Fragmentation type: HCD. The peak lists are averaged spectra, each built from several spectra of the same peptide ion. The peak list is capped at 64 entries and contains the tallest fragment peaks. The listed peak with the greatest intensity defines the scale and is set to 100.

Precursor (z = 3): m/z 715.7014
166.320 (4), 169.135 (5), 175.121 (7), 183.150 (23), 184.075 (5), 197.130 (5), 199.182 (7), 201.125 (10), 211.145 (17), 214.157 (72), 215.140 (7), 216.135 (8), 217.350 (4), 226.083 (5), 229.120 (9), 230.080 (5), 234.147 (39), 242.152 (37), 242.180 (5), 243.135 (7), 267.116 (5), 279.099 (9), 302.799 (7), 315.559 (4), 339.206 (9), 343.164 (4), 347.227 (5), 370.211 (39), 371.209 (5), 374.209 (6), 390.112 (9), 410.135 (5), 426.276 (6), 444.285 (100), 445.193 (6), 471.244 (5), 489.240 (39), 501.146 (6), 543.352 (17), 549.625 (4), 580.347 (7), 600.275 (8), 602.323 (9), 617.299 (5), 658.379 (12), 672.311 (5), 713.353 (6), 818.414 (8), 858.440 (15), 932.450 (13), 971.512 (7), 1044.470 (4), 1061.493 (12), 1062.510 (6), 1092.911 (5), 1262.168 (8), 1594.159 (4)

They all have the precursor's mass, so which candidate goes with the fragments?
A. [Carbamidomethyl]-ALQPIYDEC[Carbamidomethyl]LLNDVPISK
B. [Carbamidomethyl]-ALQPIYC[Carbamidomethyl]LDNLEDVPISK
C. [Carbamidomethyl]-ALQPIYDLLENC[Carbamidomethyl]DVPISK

[Carbamidomethyl]-ALQPIYDLLENC[Carbamidomethyl]DVPISK (C). Ion types: b and y; matched: 9 for A, 8 for B and 13 for C.

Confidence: very high, 99%
What each peak is: 444.29 y4, 214.16 a2, 489.24 internal PIYD, 234.15 y2, 370.21 b3, 242.15 b2, 183.15 internal PI-CO, 211.15 internal PI, 543.35 y5, 858.44 b7, 932.45 y8, 658.38 y6, 1061.49 y9, 201.13 internal IS, 279.10 internal YD, 229.12 internal DL, 602.32 internal PIYDL, 390.11 internal NC[Carbamidomethyl]D, 339.21 internal LQP, 818.41 y7, 216.14 y2-H2O, 243.14 internal LE, 215.14 internal LE-CO, 580.35 b5, 971.51 b8, 1062.51 y9+i, 426.28 y4-H2O, 374.21 internal PIY, 347.23 y3, 471.24 internal DLLE, 197.13 internal VP, 371.21 b3+i, 169.14 internal VP-CO, 1044.47 y9-NH3